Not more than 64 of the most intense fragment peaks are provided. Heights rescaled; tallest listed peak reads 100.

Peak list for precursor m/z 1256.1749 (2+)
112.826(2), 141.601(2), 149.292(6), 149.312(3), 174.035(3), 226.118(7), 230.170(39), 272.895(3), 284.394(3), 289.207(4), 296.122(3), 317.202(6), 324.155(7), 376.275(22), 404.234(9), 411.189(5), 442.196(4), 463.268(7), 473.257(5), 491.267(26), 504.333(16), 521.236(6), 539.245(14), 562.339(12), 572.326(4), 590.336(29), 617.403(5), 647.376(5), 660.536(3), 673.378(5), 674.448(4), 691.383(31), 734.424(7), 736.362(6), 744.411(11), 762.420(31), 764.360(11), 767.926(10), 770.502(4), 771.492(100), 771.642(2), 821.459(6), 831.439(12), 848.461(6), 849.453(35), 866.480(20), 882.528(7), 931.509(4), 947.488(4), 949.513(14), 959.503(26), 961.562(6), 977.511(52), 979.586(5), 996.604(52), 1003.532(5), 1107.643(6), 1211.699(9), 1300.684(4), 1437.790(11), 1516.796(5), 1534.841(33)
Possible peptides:
1. [TMT6plex]-SSSVTASQPPESQPQPGLQK[TMT6plex]: near certain
PTMs: a TMT 6/10/11-plex tag on the N-terminus and a TMT 6/10/11-plex tag on K20 | Chemical formula: C102[13C]8H181N27[15N]2O37 | Monoisotopic mass: 2510.3382 Da | Protein's organism: Mus musculus
Fragment annotation: 376.28 y1 +K[TMT6plex]; 504.33 y2 +Q; 771.49 y5 +PGL; 996.60 y7 +PQ; 1211.70 y9 +SQ; 1437.79 y11 +PE; 1534.84 y12 +P; 767.93 y12(2+); 317.20 b1 +[TMT6plex]-S; 404.23 b2 +S; 491.27 b3 +S; 590.34 b4 +V; 691.38 b5 +T; 762.42 b6 +A; 849.45 b7 +S; 977.51 b8 +Q; 882.53 y6-17; 979.59 y7-17; 1107.64 y8-17; 473.26 b3-18; 572.33 b4-18; 673.38 b5-18; 744.41 b6-18; 831.44 b7-18; 959.50 b8-18; 289.21 a1; 463.27 a3; 562.34 a4; 734.42 a6; 821.46 a7; 949.51 a8; 226.12 QP internal; 324.16 PPE internal; 411.19 PPES internal; 442.20 PESQ internal; 539.25 PPESQ internal; 230.17 tag ion

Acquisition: Species listed for the study: Homo sapiens and Mus musculus. The sample: method: TMT isobaric labelling, high pH reversed-phase fractionation, nanoLC-MS/MS DDA; fraction: fraction 10. Proteins were cut into peptides with trypsin. Fragment ions were generated by HCD.